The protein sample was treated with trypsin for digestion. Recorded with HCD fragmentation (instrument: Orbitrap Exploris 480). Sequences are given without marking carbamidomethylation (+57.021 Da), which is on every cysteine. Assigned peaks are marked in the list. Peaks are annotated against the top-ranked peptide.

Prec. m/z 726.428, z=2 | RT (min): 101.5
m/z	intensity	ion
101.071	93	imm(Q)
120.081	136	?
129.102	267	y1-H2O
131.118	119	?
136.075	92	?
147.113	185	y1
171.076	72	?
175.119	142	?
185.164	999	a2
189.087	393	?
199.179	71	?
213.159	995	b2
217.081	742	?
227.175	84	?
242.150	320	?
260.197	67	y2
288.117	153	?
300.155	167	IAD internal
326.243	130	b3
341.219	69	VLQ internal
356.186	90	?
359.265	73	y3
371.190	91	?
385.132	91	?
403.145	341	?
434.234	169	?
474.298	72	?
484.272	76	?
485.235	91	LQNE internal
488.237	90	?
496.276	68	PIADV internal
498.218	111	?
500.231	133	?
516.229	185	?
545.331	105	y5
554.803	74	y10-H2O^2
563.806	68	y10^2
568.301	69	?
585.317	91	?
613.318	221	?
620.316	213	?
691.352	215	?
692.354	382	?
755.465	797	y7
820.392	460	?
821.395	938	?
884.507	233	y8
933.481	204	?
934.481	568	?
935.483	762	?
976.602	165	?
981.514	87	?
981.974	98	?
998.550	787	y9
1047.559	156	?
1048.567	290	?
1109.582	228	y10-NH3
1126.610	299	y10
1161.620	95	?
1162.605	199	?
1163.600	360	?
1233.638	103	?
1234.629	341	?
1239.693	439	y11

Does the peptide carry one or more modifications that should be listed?
No, nothing to report.

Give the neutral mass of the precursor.
1450.841 Da, obtained as 2 × (m/z − 1.00728).

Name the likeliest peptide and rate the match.
IVLQNEPIADVLK, near certain, 99%
Probably mixed in: SEADLIEAWSTAR (2+, m/z 724.85): y1 175.119, b2 217.081, b3 288.117, b4 403.145, y4 434.234, b5 516.229, y5 620.316, y6 691.352, y7 820.392, y8 933.481